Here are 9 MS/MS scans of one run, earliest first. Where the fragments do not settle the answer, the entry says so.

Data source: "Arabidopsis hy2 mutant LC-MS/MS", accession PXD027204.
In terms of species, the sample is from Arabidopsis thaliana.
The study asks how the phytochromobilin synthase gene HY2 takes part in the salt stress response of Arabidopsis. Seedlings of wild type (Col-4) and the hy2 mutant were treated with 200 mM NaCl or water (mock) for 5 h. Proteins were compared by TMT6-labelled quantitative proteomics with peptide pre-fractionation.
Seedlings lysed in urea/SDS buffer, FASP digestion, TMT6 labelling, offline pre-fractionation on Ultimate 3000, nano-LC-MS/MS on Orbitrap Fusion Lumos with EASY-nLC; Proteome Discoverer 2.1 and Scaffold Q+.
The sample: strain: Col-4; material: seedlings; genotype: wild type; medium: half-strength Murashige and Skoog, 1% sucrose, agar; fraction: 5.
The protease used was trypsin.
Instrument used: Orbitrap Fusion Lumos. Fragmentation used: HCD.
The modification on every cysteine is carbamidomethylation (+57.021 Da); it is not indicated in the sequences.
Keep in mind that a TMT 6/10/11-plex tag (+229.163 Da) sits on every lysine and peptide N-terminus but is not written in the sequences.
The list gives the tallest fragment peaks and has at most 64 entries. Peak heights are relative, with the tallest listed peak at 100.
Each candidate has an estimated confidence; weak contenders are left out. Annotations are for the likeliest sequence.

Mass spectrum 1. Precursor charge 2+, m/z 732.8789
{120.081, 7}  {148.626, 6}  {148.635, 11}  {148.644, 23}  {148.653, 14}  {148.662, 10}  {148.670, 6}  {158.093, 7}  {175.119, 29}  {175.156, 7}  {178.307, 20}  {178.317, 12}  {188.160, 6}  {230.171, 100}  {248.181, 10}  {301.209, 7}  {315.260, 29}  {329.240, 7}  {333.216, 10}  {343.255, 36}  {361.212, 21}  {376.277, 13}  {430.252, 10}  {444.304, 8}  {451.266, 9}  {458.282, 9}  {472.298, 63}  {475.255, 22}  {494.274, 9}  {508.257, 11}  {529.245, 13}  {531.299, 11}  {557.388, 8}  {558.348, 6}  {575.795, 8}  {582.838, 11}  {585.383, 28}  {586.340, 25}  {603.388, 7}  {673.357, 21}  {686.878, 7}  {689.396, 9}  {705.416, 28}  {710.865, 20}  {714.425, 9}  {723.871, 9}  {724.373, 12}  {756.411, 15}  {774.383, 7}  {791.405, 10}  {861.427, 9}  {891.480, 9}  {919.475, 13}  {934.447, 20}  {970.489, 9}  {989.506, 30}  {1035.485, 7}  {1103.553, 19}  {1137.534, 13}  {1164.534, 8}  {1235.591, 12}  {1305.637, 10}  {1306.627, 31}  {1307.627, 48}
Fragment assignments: y1 = 175.119, y4 = 494.274, y7 = 791.405, y9 = 989.506, y10 = 1103.553, b1 = 361.212, b2 = 475.255, b4 = 673.357, b7 = 970.489, y1-NH3 = 158.093, y7-NH3 = 774.383, a1 = 333.216, precursor-NH3++ = 723.871, immonium F = 120.081, intact tag = 230.171, precursor-NH3++ M+1 = 724.373
Shortlist: {"MNPTPAETFAR picked at isotope +1": "secure"}
PTMs: only the fixed ones
Neutral mass: 1463.743 Da (M+1 peak)

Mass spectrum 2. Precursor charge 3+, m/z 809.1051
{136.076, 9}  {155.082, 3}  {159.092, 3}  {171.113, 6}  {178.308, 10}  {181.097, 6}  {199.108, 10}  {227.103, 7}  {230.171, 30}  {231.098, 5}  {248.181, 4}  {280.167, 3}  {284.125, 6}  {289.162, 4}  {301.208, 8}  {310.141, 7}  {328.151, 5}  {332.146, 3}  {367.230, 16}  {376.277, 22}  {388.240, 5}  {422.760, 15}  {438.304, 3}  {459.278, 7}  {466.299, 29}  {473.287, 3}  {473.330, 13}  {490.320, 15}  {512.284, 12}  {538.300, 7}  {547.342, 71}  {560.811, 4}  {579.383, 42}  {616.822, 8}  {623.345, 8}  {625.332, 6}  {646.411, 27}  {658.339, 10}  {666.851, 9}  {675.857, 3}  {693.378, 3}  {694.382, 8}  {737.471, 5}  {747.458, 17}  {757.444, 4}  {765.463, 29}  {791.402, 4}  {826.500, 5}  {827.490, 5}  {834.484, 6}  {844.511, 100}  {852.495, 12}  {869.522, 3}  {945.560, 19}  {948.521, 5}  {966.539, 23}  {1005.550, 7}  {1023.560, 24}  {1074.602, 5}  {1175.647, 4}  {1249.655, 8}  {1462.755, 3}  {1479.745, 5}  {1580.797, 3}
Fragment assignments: y1 = 376.277, y2 = 490.320, y3 = 547.342, y4 = 646.411, y5 = 747.458, y6 = 844.511, y6++ = 422.760, y7 = 945.560, y7++ = 473.287, y8 = 1074.602, y9 = 1175.647, b1 = 367.230, b2 = 466.299, b3 = 579.383, b4 = 765.463, b5 = 852.495, b6 = 966.539, b7 = 1023.560, b7++ = 512.284, b8++ = 560.811, b9 = 1249.655, b9++ = 625.332, b10++ = 675.857, b11 = 1479.745, b12 = 1580.797, y6-H2O = 826.500, y6-NH3 = 827.490, b5-H2O = 834.484, b6-H2O = 948.521, b7-H2O = 1005.550, b9-NH3++ = 616.822, b10-H2O++ = 666.851, a2 = 438.304, a4 = 737.471, int. GP = 155.082, int. TP-CO = 171.113, int. TP-H2O = 181.097, int. TP = 199.108, int. PE = 227.103, int. ET = 231.098, int. GPE = 284.125, int. PET-H2O = 310.141, int. PET = 328.151, int. TET = 332.146, immonium W = 159.092, intact tag = 230.171
Shortlist: {"HVLWSNGPETETPTVGNK picked at isotope +1": "secure"}
PTMs: only the fixed ones
Neutral mass: 2424.293 Da (M+1 peak)

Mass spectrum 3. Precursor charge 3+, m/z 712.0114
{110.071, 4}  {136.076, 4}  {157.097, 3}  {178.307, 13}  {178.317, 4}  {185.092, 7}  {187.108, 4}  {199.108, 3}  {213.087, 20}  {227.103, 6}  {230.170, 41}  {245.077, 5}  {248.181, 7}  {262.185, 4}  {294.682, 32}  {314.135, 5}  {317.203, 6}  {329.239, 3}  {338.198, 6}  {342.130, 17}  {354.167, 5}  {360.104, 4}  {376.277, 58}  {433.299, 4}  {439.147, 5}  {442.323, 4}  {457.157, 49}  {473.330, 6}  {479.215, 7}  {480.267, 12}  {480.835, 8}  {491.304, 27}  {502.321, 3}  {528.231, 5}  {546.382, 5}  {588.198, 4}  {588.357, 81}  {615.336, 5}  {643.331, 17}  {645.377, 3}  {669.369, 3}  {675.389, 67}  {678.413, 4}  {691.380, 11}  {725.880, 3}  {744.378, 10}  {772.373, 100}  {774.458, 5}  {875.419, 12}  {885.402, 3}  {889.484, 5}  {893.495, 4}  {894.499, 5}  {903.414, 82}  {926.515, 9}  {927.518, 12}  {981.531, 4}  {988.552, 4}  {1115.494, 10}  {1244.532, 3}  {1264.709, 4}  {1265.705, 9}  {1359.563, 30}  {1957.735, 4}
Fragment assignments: y1 = 376.277, y2 = 491.304, y3 = 588.357, y3++ = 294.682, y4 = 675.389, y4++ = 338.198, y5 = 774.458, y6 = 889.484, b1 = 317.203, b2 = 480.267, b3 = 643.331, b4 = 772.373, b5 = 903.414, b7 = 1115.494, b8 = 1244.532, b9 = 1359.563, b5-H2O = 885.402, a3 = 615.336, a4 = 744.378, a5 = 875.419, int. SP-CO = 157.097, int. SP = 185.092, int. VS = 187.108, int. PD = 213.087, int. DE = 245.077, int. PDE = 342.130, int. DED = 360.104, int. PDED = 457.157, immonium Y = 136.076, intact tag = 230.170
Shortlist: {"SYYEMPDEDVSPDK picked at isotope +1": "secure"}
PTMs: only the fixed ones
Neutral mass: 2133.012 Da (M+1 peak)

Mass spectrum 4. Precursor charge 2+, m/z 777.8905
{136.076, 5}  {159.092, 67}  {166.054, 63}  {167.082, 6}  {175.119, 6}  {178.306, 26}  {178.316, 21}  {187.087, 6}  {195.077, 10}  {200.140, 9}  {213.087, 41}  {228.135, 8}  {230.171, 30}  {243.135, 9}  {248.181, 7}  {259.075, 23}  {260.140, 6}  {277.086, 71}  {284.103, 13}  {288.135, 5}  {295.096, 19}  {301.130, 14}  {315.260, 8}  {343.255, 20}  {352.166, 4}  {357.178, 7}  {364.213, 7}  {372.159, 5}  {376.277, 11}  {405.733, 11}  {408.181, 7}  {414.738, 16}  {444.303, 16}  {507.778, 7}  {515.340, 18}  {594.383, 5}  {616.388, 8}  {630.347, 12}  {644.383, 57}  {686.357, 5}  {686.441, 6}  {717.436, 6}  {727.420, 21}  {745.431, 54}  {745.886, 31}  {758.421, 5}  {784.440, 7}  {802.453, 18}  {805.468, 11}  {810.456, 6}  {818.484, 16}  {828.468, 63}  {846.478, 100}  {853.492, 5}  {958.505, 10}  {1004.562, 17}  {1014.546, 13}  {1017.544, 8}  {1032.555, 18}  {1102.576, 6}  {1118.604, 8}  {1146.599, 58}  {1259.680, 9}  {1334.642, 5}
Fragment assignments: y1 = 166.054, y2 = 295.096, y3 = 408.181, b1 = 343.255, b2 = 444.303, b3 = 515.340, b4 = 644.383, b5 = 745.431, b6 = 846.478, b7 = 1032.555, b8 = 1146.599, b9 = 1259.680, y2-H2O = 277.086, b5-H2O = 727.420, b6-H2O = 828.468, b7-H2O = 1014.546, a1 = 315.260, a4 = 616.388, a5 = 717.436, a6 = 818.484, a7 = 1004.562, a8 = 1118.604, int. NL-CO = 200.140, int. NL = 228.135, int. LE = 243.135, int. TW-CO = 260.140, int. TW = 288.135, int. WN = 301.130, int. NLE = 357.178, immonium W = 159.092, intact tag = 230.171
Shortlist: {"LTAETTWNLEM[Oxidation] picked at isotope +1": "secure"}
PTMs: oxidation on M11
Neutral mass: 1553.766 Da (M+1 peak)

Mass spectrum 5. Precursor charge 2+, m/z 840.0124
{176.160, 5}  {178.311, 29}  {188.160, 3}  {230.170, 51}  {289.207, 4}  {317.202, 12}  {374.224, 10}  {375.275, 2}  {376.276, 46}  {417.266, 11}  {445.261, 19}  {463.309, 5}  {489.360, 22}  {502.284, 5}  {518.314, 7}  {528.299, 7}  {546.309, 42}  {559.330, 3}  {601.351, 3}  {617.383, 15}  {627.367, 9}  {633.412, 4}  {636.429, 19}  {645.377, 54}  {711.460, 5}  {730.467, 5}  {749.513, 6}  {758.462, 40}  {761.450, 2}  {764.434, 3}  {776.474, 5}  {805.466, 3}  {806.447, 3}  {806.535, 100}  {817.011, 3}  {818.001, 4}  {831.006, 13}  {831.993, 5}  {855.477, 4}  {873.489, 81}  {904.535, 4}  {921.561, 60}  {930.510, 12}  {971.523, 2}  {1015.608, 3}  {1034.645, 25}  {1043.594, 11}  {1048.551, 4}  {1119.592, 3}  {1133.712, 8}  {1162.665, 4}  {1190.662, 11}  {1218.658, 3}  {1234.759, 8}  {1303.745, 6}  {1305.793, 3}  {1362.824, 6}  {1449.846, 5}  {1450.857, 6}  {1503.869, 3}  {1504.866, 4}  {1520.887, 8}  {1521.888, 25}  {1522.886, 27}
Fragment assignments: y1 = 376.276, y2 = 489.360, y3 = 636.429, y4 = 749.513, y5 = 806.535, y6 = 921.561, y7 = 1034.645, y8 = 1133.712, y9 = 1234.759, y10 = 1305.793, y11 = 1362.824, b1 = 317.202, b2 = 374.224, b3 = 445.261, b4 = 546.309, b5 = 645.377, b6 = 758.462, b7 = 873.489, b8 = 930.510, b9 = 1043.594, b10 = 1190.662, b11 = 1303.745, y6-NH3 = 904.535, b4-H2O = 528.299, b5-H2O = 627.367, b7-H2O = 855.477, a1 = 289.207, a3 = 417.266, a4 = 518.314, a5 = 617.383, a6 = 730.467, a10 = 1162.665, precursor-H2O++ = 831.006, intact tag = 230.170
Shortlist: {"SGATVIN[Deamidated]GLFLK": "secure"}
PTMs: deamidation on N7
Protein's organism: Arabidopsis thaliana
Neutral mass: 1678.010 Da

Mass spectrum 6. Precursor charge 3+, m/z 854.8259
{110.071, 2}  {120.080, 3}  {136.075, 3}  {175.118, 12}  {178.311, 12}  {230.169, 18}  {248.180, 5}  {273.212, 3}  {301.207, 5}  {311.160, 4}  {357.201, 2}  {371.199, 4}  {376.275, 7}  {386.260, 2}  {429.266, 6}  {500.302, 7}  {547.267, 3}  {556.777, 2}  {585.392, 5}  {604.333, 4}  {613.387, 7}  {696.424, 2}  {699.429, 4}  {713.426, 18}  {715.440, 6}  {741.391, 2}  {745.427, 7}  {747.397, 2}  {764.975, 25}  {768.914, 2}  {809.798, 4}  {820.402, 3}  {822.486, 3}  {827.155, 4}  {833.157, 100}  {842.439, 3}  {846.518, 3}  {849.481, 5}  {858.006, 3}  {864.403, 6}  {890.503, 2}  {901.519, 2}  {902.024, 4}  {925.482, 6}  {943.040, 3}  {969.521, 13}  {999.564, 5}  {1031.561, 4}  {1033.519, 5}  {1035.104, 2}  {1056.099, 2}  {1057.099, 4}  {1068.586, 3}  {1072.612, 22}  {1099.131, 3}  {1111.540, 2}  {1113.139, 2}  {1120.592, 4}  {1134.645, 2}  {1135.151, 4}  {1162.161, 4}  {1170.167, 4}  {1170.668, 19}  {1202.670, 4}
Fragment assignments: y1 = 175.118, y7 = 846.518, y9 = 1072.612, y10++ = 715.440, y11++ = 764.975, y12++ = 822.486, y13++ = 858.006, y14++ = 901.519, b1 = 301.207, b2 = 429.266, b3 = 500.302, b4 = 613.387, b8 = 1033.519, b10++ = 745.427, b15++ = 1031.561, b5-CH4SO = 696.424, b8-CH4SO = 969.521, b9-CH4SO = 1068.586, a1 = 273.212, a4 = 585.392, precursor-CH4SO+++ = 833.157, immonium F = 120.080, intact tag = 230.169, y14++ M+1 = 902.024
Shortlist: {"AQALM[Oxidation]SADVKPEQFAILVR picked at isotope +1": "secure"}
PTMs: oxidation on M5
Neutral mass: 2561.456 Da (M+1 peak)

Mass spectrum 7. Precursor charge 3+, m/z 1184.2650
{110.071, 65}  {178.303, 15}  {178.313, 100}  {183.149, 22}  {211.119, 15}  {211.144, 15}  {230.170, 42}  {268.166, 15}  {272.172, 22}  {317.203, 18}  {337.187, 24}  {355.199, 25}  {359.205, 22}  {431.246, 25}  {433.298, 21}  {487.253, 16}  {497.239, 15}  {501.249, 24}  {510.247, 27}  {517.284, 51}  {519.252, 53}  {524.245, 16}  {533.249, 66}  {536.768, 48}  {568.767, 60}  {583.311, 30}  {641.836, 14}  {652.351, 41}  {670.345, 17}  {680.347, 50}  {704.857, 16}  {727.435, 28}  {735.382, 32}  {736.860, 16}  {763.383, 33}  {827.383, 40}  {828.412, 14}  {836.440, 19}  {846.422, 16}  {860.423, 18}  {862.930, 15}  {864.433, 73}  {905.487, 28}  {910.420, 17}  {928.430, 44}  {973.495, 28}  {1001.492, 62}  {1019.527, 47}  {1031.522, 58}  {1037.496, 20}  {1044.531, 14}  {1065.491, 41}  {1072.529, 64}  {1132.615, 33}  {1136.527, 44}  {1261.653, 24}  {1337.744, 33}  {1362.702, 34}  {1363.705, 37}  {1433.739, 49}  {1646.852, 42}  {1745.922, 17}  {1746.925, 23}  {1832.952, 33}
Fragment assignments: y2 = 272.172, y3 = 359.205, y6 = 735.382, y8 = 905.487, y9 = 1019.527, y10 = 1132.615, y11 = 1261.653, y12 = 1362.702, y13 = 1433.739, y16 = 1646.852, y17 = 1745.922, y18 = 1832.952, b1 = 317.203, b3 = 517.284, b4 = 680.347, b5 = 827.383, b6 = 928.430, b7 = 1065.491, b7++ = 533.249, b8 = 1136.527, b8++ = 568.767, b5-CH4SO = 763.383, b6-CH4SO = 864.433, b6-H2O = 910.420, b7-CH4SO = 1001.492, b7-H2O++ = 524.245, b8-CH4SO = 1072.529, b12-H2O++ = 736.860, a4 = 652.351, a7 = 1037.496, int. PL-CO = 183.149, int. PL = 211.144, int. PLG = 268.166, int. PLGS = 355.199, int. PLGSLN[Deamidated] = 583.311, immonium H = 110.071, intact tag = 230.170, y12 M+1 = 1363.705, y17 M+1 = 1746.925
Shortlist: {"SAEYM[Oxidation]THAPLGSLN[Deamidated]SVGGVATEINAVNYVSPR": "favoured", "SAEYM[Oxidation]THAPLGSLNSVGGVATEINAVNYVSPR picked at isotope +1": "outside chance"}
Protein's organism: Arabidopsis thaliana
Neutral mass: 3549.773 Da

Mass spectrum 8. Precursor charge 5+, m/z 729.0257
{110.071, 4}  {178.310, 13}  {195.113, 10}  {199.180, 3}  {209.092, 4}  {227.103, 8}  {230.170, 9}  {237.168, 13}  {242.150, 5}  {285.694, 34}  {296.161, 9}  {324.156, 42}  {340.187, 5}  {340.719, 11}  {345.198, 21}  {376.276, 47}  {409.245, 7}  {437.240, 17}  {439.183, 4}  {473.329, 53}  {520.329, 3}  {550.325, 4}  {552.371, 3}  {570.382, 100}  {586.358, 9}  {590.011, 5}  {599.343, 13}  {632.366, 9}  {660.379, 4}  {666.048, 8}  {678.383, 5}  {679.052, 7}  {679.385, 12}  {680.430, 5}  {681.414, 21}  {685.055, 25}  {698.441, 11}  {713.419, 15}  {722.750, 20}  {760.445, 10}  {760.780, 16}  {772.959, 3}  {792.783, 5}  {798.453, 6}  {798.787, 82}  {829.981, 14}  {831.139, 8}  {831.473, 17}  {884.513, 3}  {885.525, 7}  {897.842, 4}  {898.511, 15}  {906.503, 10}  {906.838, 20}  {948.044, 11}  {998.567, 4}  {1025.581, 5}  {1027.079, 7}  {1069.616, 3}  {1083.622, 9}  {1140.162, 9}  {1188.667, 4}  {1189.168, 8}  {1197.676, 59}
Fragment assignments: y1 = 376.276, y2 = 473.329, y2++ = 237.168, y3 = 570.382, y3++ = 285.694, y4 = 698.441, b1 = 345.198, b7++ = 586.358, b10++ = 772.959, b11++ = 829.981, b12++ = 898.511, b12+++ = 599.343, b13++ = 948.044, b13+++ = 632.366, b14++ = 998.567, b14+++ = 666.048, b15++ = 1027.079, b15+++ = 685.055, b16++ = 1083.622, b16+++ = 722.750, b17++ = 1140.162, b17+++ = 760.445, b18++ = 1197.676, b18+++ = 798.787, b19+++ = 831.139, b21+++ = 906.503, y3-H2O = 552.371, y4-H2O = 680.430, y4-NH3 = 681.414, b18-H2O++ = 1188.667, b18-NH3++ = 1189.168, int. PP = 195.113, int. PE-H2O = 209.092, int. PE = 227.103, int. IQ = 242.150, int. PPE = 324.156, int. PEL = 340.187, int. PPEL = 437.240, int. DPPE = 439.183, int. PPELI = 550.325, int. PPELIQ = 678.383, immonium H = 110.071, intact tag = 230.170, b17+++ M+1 = 760.780, b19+++ M+1 = 831.473, b21+++ M+1 = 906.838
Shortlist: {"N[Deamidated]GIAVEKPIYNHVTGLLDPPELIQPPK": "secure"}
PTMs: deamidation on N1
Protein's organism: Arabidopsis thaliana
Neutral mass: 3640.092 Da

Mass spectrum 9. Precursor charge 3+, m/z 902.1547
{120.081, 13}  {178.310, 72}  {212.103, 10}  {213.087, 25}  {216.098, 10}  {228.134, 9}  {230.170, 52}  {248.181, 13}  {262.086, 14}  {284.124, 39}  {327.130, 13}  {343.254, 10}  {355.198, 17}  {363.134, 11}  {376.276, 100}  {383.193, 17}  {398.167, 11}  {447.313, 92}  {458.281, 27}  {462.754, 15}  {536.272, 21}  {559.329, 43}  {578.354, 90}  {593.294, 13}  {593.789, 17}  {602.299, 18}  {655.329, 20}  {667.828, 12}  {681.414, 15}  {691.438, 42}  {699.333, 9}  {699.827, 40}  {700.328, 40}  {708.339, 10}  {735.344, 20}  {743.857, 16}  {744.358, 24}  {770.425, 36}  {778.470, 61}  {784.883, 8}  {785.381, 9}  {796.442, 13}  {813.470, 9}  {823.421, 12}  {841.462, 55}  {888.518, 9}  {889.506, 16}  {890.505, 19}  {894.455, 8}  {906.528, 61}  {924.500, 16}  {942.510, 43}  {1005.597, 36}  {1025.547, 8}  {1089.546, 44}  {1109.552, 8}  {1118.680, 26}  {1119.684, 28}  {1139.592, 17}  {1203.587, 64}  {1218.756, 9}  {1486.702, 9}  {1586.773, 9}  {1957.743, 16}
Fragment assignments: y1 = 376.276, y2 = 447.313, y3 = 578.354, y4 = 691.438, y5 = 778.470, y6 = 906.528, y7 = 1005.597, y8 = 1118.680, b1 = 343.254, b2 = 458.281, b3 = 559.329, b5 = 770.425, b6 = 841.462, b7 = 942.510, b8 = 1089.546, b9 = 1203.587, b12 = 1486.702, y6-H2O = 888.518, y6-NH3 = 889.506, b7-H2O = 924.500, b8-CH4SO = 1025.547, b9-CH4SO = 1139.592, a6 = 813.470, int. PN = 212.103, int. PD = 213.087, int. QS = 216.098, int. VQ = 228.134, int. M[Oxidation]N = 262.086, int. PDA = 284.124, int. NPD = 327.130, int. TM[Oxidation]N = 363.134, int. PDAV = 383.193, int. NPDA = 398.167, intact tag = 230.170, y6-NH3 M+1 = 890.505, y8 M+1 = 1119.684
Shortlist: {"LDTPNATM[Oxidation]NPDAVLVQSLMAK picked at isotope +1": "secure"}
PTMs: oxidation on M8
Neutral mass: 2703.442 Da (M+1 peak)